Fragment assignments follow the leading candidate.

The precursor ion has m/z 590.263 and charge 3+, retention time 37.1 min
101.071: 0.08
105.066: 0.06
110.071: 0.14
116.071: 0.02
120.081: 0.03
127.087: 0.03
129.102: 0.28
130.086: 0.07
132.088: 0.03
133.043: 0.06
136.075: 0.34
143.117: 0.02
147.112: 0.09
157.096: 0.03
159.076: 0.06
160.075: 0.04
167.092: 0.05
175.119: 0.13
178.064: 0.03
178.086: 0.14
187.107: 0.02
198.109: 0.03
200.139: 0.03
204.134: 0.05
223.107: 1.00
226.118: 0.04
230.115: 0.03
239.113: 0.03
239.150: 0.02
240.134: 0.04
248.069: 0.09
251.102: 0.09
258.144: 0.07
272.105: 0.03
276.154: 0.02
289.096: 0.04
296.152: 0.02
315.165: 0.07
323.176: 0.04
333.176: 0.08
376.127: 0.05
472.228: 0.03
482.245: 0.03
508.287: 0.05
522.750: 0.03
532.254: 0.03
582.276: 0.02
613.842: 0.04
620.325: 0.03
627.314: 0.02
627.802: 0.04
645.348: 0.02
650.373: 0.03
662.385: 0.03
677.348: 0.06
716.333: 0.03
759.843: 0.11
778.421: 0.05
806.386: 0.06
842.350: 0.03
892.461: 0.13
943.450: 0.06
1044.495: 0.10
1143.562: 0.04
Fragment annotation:
147.112 → y1 +K
333.176 → y2 +E[+57.0215]
167.092 → y2^2
620.325 → y5 +STV
677.348 → y6 +G
806.386 → y7 +E
943.450 → y8 +H
472.228 → y8^2
1044.495 → y9 +T
522.750 → y9^2
1143.562 → y10 +V
716.333 → y12^2 +C[+57.0215]Q
759.843 → y13^2 +S
251.102 → b2 +SY
129.102 → y1-H2O
130.086 → y1-NH3
315.165 → y2-H2O
258.144 → y4-H2O^2
627.314 → y11-H2O^2
627.802 → y11-NH3^2
223.107 → a2
239.113 → int(TH)
248.069 → int(SC[+57.0215])
289.096 → int(C[+57.0215]Q)
376.127 → int(SC[+57.0215]Q)
101.071 → immonium Q
110.071 → immonium H
133.043 → immonium C(cam)
136.075 → immonium Y
Likeliest peptide: SYSC[+57.0215]QVTHEGSTVE[+57.0215]K, 0.70

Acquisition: Organisms in this study: Mycobacterium tuberculosis and Homo sapiens. Recorded for this sample: extract: FASP tryptic digest. The protease here was trypsin. How were the spectra acquired? On Q Exactive, using HCD.